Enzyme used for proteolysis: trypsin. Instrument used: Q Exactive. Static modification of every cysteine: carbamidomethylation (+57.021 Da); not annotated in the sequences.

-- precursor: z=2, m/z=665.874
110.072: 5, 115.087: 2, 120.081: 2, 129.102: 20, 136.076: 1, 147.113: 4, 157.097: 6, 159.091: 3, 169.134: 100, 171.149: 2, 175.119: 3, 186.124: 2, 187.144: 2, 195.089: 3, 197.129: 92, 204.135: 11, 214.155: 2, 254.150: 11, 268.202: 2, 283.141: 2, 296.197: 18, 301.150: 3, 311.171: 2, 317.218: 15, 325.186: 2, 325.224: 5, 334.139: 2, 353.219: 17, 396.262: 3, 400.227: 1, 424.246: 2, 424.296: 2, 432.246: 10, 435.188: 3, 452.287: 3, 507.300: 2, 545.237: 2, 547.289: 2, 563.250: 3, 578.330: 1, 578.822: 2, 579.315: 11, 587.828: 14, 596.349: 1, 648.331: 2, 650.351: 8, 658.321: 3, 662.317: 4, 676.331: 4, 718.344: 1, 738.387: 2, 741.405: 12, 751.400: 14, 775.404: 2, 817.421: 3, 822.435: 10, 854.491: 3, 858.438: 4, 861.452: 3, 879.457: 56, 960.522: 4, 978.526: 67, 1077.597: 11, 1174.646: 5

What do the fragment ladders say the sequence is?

The precursor at m/z 665.874, charge 2+, has a neutral mass of 1329.733 Da.

Beginning at water plus a proton (19.018), read the y ions from the C-terminus:
y1 147.113: +128.095 = K
y2 204.135: +57.022 = G
y3 317.218: +113.083 = L/I
y4 432.246: +115.028 = D
y5 579.315: +147.069 = F
y6 650.351: +71.036 = A
y7 751.400: +101.049 = T
y8 822.435: +71.035 = A
y9 879.457: +57.022 = G
y10 978.526: +99.069 = V
y11 1077.597: +99.071 = V
y12 1174.646: +97.049 = P
Last y -> MH+ (whole peptide): 156.09 = maybe R, or G + V; order not shown

b series, N-terminal residue first, counted from a proton (1.007):
b? 157.097: +156.090 = maybe R, or G + V; order not shown
b? 254.150: +97.053 = P
b? 353.219: +99.069 = V
b? 452.287: +99.068 = V

Result: {156.090}PVVGATAFDLGK, incomplete where a mass is shown. Each L may be isoleucine.

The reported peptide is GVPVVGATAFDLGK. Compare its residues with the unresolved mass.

156.090 = GV (calculated 156.090)
Total: 1329.729 Da calculated, 1329.733 Da from the precursor.

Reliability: 99%
Fragment annotation:
| m/z | ion |
|---|---|
| 120.081 | immonium F |
| 129.102 | a2 |
| 147.113 | y1 |
| 157.097 | b2 |
| 169.134 | internal VP-CO |
| 186.124 | y2-H2O |
| 197.129 | internal VP |
| 204.135 | y2 |
| 254.150 | b3 |
| 296.197 | internal VPV |
| 301.150 | internal GATA |
| 317.218 | y3 |
| 325.224 | a4 |
| 334.139 | internal AFD |
| 353.219 | b4 |
| 424.296 | a5 |
| 432.246 | y4 |
| 435.188 | internal TAFD |
| 452.287 | b5 |
| 578.822 | y12-H2O 2+ |
| 579.315 | y5 |
| 587.828 | y12 2+ |
| 650.351 | y6 |
| 751.400 | y7 |
| 822.435 | y8 |
| 861.452 | y9-H2O |
| 879.457 | y9 |
| 960.522 | y10-H2O |
| 978.526 | y10 |
| 1077.597 | y11 |
| 1174.646 | y12 |